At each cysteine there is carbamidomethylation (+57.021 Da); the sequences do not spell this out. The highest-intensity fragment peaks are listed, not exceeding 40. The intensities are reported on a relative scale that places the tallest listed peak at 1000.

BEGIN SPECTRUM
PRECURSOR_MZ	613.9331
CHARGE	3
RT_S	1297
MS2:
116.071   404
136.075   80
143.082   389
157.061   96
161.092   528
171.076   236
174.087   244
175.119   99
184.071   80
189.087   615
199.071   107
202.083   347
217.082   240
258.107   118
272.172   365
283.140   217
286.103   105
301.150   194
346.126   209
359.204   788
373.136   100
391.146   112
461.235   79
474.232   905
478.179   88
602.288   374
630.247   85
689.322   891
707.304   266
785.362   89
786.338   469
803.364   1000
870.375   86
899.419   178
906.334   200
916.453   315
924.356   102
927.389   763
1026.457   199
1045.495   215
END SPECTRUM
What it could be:
1. STSSDTSEELNSQDSPR (prob. 0.99)
Modifications: none
Error: +0.5 ppm
Bond coverage: 11 of 16
Residues whose order the peaks leave open: S1-T2, S3-D5, T6-E8
Ions assigned: 803.36 is y7; 474.23 is y4; 689.32 is y6; 359.20 is y3; 189.09 is b2; 161.09 is a2; 786.34 is y7-NH3; 602.29 is y5; 272.17 is y2; 916.45 is y8; 217.08 is int(DT); 171.08 is b2-H2O; 1045.50 is y9; 346.13 is int(SEE); 906.33 is b9-H2O; 899.42 is y8-NH3; 258.11 is b3-H2O; 391.15 is int(TSSD); 199.07 is int(DT-H2O); 175.12 is y1; 785.36 is y7-H2O; 478.18 is b5
Probably mixed in: NSVGYMDDQAK (2+), giving 202.08 is b2; 301.15 is b3; 461.24 is y4; 707.30 is y6; 927.39 is y8; 1026.46 is y9

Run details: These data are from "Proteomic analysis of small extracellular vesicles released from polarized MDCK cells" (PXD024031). Sample species: Canis lupus familiaris. Recorded for this sample: strain: MDCK; material: small extracellular vesicles (100,000 g pellet) from conditioned medium; medium: culture medium without fetal bovine serum. Proteins were proteolysed with trypsin. For these measurements the instrument was Q Exactive.